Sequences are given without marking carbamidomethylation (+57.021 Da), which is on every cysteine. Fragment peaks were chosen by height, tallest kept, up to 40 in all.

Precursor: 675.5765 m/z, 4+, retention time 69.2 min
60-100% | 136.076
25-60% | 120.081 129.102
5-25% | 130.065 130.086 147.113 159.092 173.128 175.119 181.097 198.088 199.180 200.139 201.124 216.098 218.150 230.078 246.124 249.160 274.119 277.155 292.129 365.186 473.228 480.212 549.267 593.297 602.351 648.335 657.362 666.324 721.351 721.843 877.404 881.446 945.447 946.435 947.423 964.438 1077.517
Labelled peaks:
147.113: y1+
218.150: y2+
365.186: y3+
480.212: y4+
593.297: y5+
721.351: y6+
945.447: y8+
473.228: y8++
666.324: y11++
200.139: b2+
549.267: b5+
648.335: b6+
877.404: b8+
964.438: b9+
1077.517: b10+
129.102: y1-H2O+
130.086: y1-NH3+
201.124: y2-NH3+
657.362: y6-CH4SO+
881.446: y8-CH4SO+
721.843: y12-NH3++
120.081: b3-H2O++
946.435: b9-H2O+
198.088: int(QS-H2O)
216.098: int(QS)
230.078: int(ND)
246.124: int(SW-CO)
249.160: int(IY-CO)
274.119: int(SW)
277.155: int(IY)
292.129: int(YQ)
136.076: immonium Y
159.092: immonium W
Top hit: KAGYEVNDSIYQSWLSHQIDM(+15.99)AK [0.99]
PTMs: oxidation on M21 | Molecular formula: C119H179N31O39S | Calculated monoisotopic mass: 2698.2697 Da | Error: +2.7 ppm | Explained intensity: 87% | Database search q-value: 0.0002 | Species: Treponema denticola | Neutral mass: 2698.277 Da | Stretches of unproven order: K1-A2, G3-E5, N7-D8, Y11-Q12, S13-L15, S16-H17

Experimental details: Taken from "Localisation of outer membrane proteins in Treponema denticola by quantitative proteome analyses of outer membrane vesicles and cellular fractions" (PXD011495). Biological source: Treponema denticola ATCC 35405. Sample conditions: strain: ATCC 35405. The peptides come from proteins digested with trypsin. Measured on Q Exactive.